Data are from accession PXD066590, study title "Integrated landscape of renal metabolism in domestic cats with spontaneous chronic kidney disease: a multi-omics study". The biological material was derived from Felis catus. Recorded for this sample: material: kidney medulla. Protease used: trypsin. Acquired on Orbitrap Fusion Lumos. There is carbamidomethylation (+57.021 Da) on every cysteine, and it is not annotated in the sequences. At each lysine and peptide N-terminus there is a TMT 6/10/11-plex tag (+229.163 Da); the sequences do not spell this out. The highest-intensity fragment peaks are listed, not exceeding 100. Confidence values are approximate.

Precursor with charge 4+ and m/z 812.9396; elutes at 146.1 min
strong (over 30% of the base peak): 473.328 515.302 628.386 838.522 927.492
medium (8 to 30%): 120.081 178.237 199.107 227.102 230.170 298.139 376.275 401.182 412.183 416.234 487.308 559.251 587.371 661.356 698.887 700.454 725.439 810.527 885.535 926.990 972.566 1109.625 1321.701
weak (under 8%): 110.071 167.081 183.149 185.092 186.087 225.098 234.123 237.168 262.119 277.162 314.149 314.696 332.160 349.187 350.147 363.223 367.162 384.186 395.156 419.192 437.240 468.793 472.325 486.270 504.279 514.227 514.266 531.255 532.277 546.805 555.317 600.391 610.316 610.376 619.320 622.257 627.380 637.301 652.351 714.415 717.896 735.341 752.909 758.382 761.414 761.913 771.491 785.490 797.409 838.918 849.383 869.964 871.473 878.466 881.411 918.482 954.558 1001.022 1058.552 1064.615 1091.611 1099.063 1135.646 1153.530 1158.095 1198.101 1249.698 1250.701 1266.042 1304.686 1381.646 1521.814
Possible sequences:
#1 GEVLPLPEANFPSFSLPDHSNALNPK, 99%
Bond coverage: 21 of 25
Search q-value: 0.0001
Taxon: Felis catus
Stretches of unproven order: G1-E2, P7-E8, S13-F14, P17-D18
Fragment matches:
  376.275 y1
  473.328 y2
  237.168 y2²⁺
  587.371 y3
  700.454 y4
  771.491 y5
  885.535 y6
  972.566 y7
  1109.625 y8
  555.317 y8²⁺
  1321.701 y10
  661.356 y10²⁺
  717.896 y11²⁺
  1521.814 y12
  761.414 y12²⁺
  878.466 y14²⁺
  926.990 y15²⁺
  416.234 b2
  515.302 b3
  628.386 b4
  725.439 b5
  838.522 b6
  1064.615 b8
  1135.646 b9
  1249.698 b10
  954.558 y7-H2O
  1091.611 y8-H2O
  546.805 y8-NH3²⁺
  1304.686 y10-NH3
  652.351 y10-H2O²⁺
  918.482 y15-NH3²⁺
  610.376 b4-H2O
  487.308 a3
  600.391 a4
  810.527 a6
  167.081 int PS-H2O
  185.092 int PS
  186.087 int AN
  199.107 int PE-CO
  225.098 int HS
  227.102 int PE
  234.123 int NF-CO
  262.119 int NF
  298.139 int PEA
  314.149 int FPS-H2O
  332.160 int FPS
  350.147 int PDH
  412.183 int PEAN
  419.192 int PSFS
  437.240 int PLPE
  532.277 int PSFSL
  559.251 int PEANF
  622.257 int PDHSNA
  110.071 imm. H
  120.081 imm. F
  230.170 tag ion
  761.913 y12²⁺ iso1
  927.492 y15²⁺ iso1
  1250.701 b10 iso1